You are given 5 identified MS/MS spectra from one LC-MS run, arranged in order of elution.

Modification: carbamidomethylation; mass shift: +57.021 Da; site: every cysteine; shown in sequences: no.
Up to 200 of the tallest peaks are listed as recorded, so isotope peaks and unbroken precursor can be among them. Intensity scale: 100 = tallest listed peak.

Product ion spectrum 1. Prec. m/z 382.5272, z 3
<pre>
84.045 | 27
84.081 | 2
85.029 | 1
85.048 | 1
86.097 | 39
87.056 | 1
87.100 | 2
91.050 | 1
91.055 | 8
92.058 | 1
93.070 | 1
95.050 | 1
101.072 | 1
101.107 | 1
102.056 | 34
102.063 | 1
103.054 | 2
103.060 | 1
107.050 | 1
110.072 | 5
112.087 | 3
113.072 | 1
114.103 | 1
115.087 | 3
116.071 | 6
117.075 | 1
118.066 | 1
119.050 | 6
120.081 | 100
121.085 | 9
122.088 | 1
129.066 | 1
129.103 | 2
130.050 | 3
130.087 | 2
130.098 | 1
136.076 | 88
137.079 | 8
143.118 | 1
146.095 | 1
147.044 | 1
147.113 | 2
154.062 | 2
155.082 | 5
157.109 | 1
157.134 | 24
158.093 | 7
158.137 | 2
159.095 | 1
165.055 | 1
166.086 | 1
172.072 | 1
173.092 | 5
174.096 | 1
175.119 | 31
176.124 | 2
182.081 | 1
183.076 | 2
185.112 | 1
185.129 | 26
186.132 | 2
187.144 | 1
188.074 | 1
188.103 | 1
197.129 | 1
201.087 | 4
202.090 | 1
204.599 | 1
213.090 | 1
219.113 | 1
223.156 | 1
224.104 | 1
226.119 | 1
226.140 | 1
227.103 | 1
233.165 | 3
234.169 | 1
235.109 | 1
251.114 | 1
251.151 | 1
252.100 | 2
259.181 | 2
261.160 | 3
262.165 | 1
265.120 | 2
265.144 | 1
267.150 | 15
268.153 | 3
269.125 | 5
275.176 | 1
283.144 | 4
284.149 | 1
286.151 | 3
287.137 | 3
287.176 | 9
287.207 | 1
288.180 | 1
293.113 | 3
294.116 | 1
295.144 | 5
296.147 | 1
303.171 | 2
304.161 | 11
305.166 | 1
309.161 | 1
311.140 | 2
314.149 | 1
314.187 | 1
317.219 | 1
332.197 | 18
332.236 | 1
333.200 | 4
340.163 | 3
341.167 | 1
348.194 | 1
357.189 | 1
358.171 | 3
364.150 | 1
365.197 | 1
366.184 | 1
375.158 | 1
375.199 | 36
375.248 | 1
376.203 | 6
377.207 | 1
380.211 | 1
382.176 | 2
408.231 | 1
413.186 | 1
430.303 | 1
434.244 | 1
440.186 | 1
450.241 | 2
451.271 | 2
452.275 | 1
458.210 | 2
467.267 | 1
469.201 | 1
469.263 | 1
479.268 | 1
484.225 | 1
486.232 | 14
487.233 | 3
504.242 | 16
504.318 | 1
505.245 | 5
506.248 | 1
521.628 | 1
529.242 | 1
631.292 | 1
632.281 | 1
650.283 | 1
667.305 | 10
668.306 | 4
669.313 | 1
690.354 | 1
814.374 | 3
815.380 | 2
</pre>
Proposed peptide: ALFFYEAER (confident)
Modifications: none
Theoretical neutral mass: 1144.5553 Da
Precursor mass error: +3.9 ppm
Marked peaks:
F immonium	120.081
Y immonium	136.076
L/I immonium	86.097
y3	375.199
E immonium	102.056
y1	175.119
E-H2O immonium	84.045
b2	185.129
a2	157.134
b3	332.197
y4	504.242
internal-FF-CO	267.150
y4-H2O	486.232
y2	304.161
y5	667.305
F immonium M+1	121.085
Y immonium M+1	137.079
y1-NH3	158.093
y3 M+1	376.203
internal-FF	295.144
internal-EA-CO	173.092
y4 M+1	505.245
internal-EA	201.087
internal-FY-CO	283.144
b3 M+1	333.200
y5 M+1	668.306
y4-H2O M+1	487.233
y2-H2O	286.151
y6	814.374
internal-LF-CO	233.165
y2-NH3	287.137
internal-FF-CO M+1	268.153
R-NH3 immonium	112.087
internal-LF	261.160
y3-NH3	358.171
internal-YE	293.113
L/I immonium M+1	87.100
y1 M+1	176.124
internal-EA-H2O	183.076
b2 M+1	186.132
internal-YE-CO	265.120
internal-FY	311.140
a4	451.271
a2 M+1	158.137
y6 M+1	815.380
internal-FFY	458.210
b4	479.268
internal-FF M+1	296.147
y2 M+1	305.166
internal-YEA	364.150
y5 M+2	669.313
E-H2O immonium M+1	85.048
internal-EA M+1	202.090
internal-LFF	408.231
y3 M+2	377.207
y3²⁺	188.103
internal-FY-CO M+1	284.149
a4 M+1	452.275
y5-NH3	650.283
y3-H2O	357.189
internal-LF M+1	262.165
internal-FYE	440.186
y1-H2O	157.109
E immonium M+1	103.060
internal-LF-CO M+1	234.169
y1-NH3 M+1	159.095
internal-EA-CO M+1	174.096
F immonium M+2	122.088
internal-YE M+1	294.116
y4 M+2	506.248
b3-H2O	314.187

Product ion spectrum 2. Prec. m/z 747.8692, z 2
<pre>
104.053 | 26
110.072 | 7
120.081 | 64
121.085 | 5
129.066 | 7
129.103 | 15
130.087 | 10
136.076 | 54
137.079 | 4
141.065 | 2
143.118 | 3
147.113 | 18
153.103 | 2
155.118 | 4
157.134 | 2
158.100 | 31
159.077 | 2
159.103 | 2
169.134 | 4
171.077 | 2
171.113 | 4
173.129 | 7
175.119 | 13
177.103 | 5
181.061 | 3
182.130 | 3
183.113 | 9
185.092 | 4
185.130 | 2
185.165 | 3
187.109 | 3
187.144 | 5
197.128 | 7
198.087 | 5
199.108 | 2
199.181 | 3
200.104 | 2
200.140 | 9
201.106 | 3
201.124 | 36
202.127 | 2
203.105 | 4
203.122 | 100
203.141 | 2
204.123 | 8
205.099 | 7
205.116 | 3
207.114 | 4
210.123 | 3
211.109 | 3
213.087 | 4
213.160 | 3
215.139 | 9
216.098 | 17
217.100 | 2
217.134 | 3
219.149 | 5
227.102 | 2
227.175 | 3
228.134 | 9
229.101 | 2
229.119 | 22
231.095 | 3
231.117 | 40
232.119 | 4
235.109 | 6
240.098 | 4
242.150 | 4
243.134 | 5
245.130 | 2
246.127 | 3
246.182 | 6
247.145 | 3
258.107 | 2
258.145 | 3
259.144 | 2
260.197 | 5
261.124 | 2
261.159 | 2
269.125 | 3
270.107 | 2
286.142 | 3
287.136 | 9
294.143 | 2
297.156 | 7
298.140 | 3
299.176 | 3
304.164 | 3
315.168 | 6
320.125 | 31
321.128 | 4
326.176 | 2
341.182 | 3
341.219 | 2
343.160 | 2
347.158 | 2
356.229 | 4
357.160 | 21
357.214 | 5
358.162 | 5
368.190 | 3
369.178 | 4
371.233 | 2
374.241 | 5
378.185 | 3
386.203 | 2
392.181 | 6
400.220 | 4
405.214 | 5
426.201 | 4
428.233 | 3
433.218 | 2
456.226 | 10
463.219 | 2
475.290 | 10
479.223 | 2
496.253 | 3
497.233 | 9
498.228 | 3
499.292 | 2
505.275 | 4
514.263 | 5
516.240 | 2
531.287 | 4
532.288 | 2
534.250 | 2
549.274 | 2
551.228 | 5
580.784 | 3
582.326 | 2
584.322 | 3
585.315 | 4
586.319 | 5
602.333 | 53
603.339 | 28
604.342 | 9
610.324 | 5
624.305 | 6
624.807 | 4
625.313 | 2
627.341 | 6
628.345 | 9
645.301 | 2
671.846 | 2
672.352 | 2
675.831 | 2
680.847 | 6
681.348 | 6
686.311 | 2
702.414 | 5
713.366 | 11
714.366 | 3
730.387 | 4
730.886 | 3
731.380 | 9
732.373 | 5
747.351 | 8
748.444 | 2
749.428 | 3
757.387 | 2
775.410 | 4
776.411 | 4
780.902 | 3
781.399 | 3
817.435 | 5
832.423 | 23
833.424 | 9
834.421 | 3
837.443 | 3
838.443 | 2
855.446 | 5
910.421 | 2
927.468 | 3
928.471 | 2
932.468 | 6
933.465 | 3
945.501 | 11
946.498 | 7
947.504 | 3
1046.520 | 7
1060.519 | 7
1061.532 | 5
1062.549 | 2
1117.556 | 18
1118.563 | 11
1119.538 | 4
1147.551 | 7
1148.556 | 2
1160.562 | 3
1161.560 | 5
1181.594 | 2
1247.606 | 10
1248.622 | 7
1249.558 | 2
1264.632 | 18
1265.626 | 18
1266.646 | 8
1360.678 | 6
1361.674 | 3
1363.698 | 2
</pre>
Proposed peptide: MVFGDLTEPMQVK (confident)
Modifications: none
Theoretical neutral mass: 1493.7258 Da
Precursor mass error: -1.3 ppm
Marked peaks:
a2	203.122
F immonium	120.081
y5	602.333
b2	231.117
internal-DL-CO	201.124
internal-FGD	320.125
y5 M+1	603.339
M immonium	104.053
y7	832.423
internal-DL	229.119
internal-PMQ	357.160
y11	1264.632
y11 M+1	1265.626
y10	1117.556
y1	147.113
y1-H2O	129.103
y10 M+1	1118.563
y6-H2O	713.366
y8	945.501
y1-NH3	130.087
internal-PMQV	456.226
y11-NH3	1247.606
y7 M+1	833.424
y6	731.380
y5 M+2	604.342
internal-LT	215.139
a2 M+1	204.123
internal-FG	205.099
y8 M+1	946.498
internal-LT-H2O	197.128
y11-NH3²⁺	624.305
y2	246.182
internal-VF-CO	219.149
internal-FG-CO	177.103
y3	374.241
internal-PMQ M+1	358.162
y3-NH3	357.214
internal-LT-CO	187.144
F immonium M+1	121.085
y4	505.275
y11-NH3²⁺ M+1	624.807
y3-H2O	356.229
b2 M+1	232.119
internal-FGD M+1	321.128
b3	378.185
y7 M+2	834.421
internal-PM-CO	201.106
y8 M+2	947.504
internal-VF	247.145
internal-VFG	304.164
y6-H2O M+1	714.366
internal-GDL	286.142
y12	1363.698
internal-EP-CO	199.108
internal-PM	229.101
internal-EP	227.102
y11-NH3²⁺ M+2	625.313
b6-H2O	645.301
b11	1249.558
internal-DL-CO M+1	202.127
Another precursor seems to contribute: QVSQALIDLETNDDVQSQLK (3+, m/z 748.72): b2 228.134, y2 260.197, b3 315.168, y4 475.290, b5 514.263, y6 702.414, y8 932.468

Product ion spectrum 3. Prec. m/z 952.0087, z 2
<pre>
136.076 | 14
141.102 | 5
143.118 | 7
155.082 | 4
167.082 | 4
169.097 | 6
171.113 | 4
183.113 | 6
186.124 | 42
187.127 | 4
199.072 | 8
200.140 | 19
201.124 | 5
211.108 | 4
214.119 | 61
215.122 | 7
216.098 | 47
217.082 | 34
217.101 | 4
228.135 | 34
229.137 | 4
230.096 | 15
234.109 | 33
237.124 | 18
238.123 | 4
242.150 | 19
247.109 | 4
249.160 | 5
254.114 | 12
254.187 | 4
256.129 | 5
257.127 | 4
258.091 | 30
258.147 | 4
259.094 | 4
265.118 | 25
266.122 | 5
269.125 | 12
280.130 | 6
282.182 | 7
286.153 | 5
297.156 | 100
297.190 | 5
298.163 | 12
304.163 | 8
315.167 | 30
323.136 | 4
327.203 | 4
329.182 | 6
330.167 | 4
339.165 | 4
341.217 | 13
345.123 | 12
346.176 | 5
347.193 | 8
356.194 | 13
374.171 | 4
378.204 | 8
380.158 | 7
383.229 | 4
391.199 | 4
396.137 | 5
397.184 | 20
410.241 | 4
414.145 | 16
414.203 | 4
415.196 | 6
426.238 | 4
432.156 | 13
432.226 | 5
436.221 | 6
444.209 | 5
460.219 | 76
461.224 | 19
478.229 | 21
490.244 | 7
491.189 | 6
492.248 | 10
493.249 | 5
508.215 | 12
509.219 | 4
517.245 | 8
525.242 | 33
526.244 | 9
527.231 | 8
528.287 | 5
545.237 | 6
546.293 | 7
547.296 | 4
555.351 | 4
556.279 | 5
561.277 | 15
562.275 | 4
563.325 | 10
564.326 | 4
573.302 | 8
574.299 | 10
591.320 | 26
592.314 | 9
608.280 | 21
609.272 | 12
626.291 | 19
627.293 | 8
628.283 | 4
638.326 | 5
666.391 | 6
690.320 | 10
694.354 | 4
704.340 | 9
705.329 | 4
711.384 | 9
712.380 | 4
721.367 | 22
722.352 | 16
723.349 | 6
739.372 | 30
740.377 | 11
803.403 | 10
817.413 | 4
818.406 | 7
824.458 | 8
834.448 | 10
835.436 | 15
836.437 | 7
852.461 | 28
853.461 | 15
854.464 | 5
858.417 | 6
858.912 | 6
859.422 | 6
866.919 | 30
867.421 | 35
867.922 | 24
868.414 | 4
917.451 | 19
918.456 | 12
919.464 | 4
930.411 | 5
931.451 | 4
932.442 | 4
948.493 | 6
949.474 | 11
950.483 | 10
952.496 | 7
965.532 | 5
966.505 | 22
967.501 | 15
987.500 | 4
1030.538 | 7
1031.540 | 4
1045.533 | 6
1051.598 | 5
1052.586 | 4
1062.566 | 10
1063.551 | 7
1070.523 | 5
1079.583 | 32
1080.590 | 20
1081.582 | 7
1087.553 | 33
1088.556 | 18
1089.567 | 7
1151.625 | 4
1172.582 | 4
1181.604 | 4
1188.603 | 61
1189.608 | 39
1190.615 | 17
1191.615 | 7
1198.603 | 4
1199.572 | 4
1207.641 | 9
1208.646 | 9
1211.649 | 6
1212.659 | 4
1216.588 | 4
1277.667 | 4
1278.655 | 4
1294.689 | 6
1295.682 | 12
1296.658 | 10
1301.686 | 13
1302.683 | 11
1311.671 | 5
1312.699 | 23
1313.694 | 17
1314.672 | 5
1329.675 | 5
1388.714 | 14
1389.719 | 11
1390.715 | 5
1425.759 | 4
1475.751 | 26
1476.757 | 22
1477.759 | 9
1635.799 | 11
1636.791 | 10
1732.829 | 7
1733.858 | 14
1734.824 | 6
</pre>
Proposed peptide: NVTYLPGNQQTLLNLQS (probable)
Modifications: none
Theoretical neutral mass: 1901.9847 Da
Precursor mass error: +9.5 ppm
Marked peaks:
b3-H2O	297.156
b4-H2O	460.219
b2	214.119
a11	1188.603
y2-H2O	216.098
a2	186.124
a11 M+1	1189.608
y2-NH3	217.082
internal-PGNQQ	525.242
y2	234.109
b3	315.167
b5	591.320
y12	1312.699
b4	478.229
internal-PGNQ	397.184
b4-H2O M+1	461.224
internal-PGNQQT	626.291
y12 M+1	1313.694
a11 M+2	1190.615
Y immonium	136.076
internal-LLN	341.217
a12	1301.686
internal-NLQ	356.194
b3-H2O M+1	298.163
internal-PGN	269.125
a12 M+1	1302.683
internal-PGNQQ M+1	526.244
y3	347.193
b5-H2O	573.302
internal-PGNQQT M+1	627.293
internal-TYL	378.204
b2 M+1	215.122
a11 M+3	1191.615
y12-H2O	1294.689
y3-H2O	329.182
b12	1329.675
y4-NH3	444.209
b12-H2O	1311.671
b11-NH3	1199.572
y3-NH3	330.167
y13	1425.759
y2-H2O M+1	217.101
a2 M+1	187.127
b11	1216.588
b9	987.500

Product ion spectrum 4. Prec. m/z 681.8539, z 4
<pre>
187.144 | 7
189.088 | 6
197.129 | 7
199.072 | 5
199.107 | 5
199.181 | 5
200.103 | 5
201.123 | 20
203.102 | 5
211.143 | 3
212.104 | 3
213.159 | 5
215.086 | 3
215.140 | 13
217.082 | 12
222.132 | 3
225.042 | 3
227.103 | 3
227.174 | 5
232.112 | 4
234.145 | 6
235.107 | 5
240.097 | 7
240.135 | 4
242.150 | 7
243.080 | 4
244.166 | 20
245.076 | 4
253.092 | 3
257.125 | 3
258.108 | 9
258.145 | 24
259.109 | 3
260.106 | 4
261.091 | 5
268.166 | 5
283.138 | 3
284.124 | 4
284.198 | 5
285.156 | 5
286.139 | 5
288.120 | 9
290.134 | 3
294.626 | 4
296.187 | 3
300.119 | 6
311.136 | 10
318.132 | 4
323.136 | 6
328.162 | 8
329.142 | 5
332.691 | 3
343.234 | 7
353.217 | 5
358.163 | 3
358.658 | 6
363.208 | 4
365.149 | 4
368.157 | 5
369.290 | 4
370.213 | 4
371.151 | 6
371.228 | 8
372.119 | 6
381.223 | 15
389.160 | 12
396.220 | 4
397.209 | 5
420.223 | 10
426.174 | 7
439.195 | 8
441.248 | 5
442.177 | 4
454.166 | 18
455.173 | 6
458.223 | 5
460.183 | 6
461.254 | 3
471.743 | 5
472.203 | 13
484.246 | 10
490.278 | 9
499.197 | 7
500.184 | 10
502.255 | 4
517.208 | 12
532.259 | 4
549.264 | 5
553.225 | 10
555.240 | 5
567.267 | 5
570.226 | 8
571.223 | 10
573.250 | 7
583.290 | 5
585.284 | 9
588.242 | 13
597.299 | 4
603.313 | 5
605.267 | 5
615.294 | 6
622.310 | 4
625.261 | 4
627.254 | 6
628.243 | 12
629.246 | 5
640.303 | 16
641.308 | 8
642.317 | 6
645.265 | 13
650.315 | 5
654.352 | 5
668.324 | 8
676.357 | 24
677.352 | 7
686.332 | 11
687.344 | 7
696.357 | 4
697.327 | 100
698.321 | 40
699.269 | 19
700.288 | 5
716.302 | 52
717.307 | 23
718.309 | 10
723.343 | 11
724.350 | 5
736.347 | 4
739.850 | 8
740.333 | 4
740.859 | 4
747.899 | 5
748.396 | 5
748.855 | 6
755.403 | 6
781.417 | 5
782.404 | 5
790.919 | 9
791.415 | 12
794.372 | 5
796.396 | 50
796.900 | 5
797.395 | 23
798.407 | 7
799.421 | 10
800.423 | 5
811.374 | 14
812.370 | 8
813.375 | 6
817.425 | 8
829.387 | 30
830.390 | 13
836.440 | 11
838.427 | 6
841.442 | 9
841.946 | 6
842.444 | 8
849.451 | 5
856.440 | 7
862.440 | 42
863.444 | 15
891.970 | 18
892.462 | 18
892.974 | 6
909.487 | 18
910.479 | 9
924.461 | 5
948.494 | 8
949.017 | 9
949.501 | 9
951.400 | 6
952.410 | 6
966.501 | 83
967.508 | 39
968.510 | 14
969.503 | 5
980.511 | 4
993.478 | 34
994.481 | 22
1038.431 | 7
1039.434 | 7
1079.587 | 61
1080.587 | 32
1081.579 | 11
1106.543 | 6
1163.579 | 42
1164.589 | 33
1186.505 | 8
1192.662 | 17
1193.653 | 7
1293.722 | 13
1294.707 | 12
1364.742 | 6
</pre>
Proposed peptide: QMEQAGAILTTSEATILGLVGGSDHPK (confident)
Modifications: none
Theoretical neutral mass: 2723.3800 Da
Precursor mass error: +2.4 ppm
Marked peaks:
y7	697.327
y10	966.501
y11	1079.587
b7	716.302
y8	796.396
y10 M+1	967.508
y11 M+1	1080.587
b8	829.387
b7 M+1	717.307
y8 M+1	797.395
y2	244.166
b7-NH3	699.269
y9	909.487
y18²⁺	891.970
y12	1192.662
y6	640.303
y3	381.223
y10 M+2	968.510
b8-H2O	811.374
y13	1293.722
b6	645.265
b5	588.242
internal-LT	215.140
b8 M+1	830.390
b4	517.208
b6-NH3	628.243
internal-SE	217.082
y16²⁺ M+1	791.415
b7 M+2	718.309
b4-NH3	500.184
b5-NH3	571.223
internal-EQ	258.108
y17²⁺	841.442
y16²⁺	790.919
internal-SEA	288.120
y17²⁺ M+2	842.444
y6 M+1	641.308
internal-QAGA	328.162
y19²⁺	948.494
b5-H2O	570.226
b8-H2O M+1	812.370
internal-LT-CO	187.144
b4-H2O	499.197
internal-EQ-H2O	240.097
internal-GAI	242.150
parent-H2O⁴⁺	677.352
internal-LT-H2O	197.129
y17²⁺ M+1	841.946
y6 M+2	642.317
internal-TS	189.088
b6-H2O	627.254
b8-H2O M+2	813.375
internal-TSE-H2O	300.119
y14	1364.742
b3-NH3	372.119
internal-MEQA	460.183
b6-NH3 M+1	629.246
internal-IL-CO	199.181
internal-TT	203.102
b9-H2O	924.461
internal-QA	200.103
internal-IL	227.174
internal-SE-H2O	199.072
internal-ILG	284.198
internal-LV	213.159
y5	583.290
internal-ME	261.091
y16-NH3²⁺	782.404
b2-NH3	243.080
b2	260.106
internal-TSE	318.132
a2	232.112
internal-EQ M+1	259.109
y5-H2O²⁺	283.138
internal-TTS	290.134
internal-QAG	257.125
internal-DH	253.092

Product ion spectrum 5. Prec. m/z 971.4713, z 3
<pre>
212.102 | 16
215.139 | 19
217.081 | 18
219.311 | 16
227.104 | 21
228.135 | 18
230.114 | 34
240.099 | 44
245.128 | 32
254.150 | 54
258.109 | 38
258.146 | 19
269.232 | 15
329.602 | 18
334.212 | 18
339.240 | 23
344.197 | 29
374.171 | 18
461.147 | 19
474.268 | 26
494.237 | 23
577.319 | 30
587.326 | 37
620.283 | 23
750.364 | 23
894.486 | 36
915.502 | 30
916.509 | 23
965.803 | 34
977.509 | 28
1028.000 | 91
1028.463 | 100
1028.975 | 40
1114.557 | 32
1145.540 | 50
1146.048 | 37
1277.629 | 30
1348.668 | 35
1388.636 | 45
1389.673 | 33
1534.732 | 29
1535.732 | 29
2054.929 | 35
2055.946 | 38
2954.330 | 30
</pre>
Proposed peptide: QEPVGISFPEFFDAAYHQVFEVAER (probable)
Modifications: none
Theoretical neutral mass: 2911.3817 Da
Precursor mass error: +3.6 ppm
Marked peaks:
y17²⁺	1028.000
internal-PVG	254.150
b2-H2O	240.099
b2	258.109
y11	1348.668
parent-NH3³⁺	965.803
a2	230.114
y9	1114.557
y10	1277.629
y13	1534.732
y13 M+1	1535.732
y8	977.509
y4	474.268
internal-GIS	258.146
internal-FPE	374.171

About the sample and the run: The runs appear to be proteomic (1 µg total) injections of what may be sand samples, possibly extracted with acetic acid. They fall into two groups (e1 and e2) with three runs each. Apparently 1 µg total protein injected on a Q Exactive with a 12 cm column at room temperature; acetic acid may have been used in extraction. The digest was prepared with trypsin. Peptide fragmentation: HCD.